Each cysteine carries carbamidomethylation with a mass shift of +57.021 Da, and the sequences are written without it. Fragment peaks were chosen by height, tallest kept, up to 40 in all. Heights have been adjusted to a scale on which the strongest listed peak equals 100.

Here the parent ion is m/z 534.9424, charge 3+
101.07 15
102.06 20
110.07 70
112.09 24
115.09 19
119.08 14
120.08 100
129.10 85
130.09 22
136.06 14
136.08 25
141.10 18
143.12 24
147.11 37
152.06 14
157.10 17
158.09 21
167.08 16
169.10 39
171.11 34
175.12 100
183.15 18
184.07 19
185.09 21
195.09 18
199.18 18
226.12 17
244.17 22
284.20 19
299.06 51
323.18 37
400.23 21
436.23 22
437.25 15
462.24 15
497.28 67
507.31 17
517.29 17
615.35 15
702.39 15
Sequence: no reliable match

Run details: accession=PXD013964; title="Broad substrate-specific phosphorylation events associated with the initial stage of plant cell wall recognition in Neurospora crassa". This sample is of Neurospora crassa origin. Conditions of this sample: strain: FGSC 2489; genotype: wild type; medium: Vogel's salts, pre-grown on 2% sucrose; treatment: glucomannodextrins; dose: 2 mM; time: 2 minute; extract: IMAC phosphopeptide enrichment. Spectra were acquired on Q Exactive. MS2 resolution: low (0.5 m/z tolerance).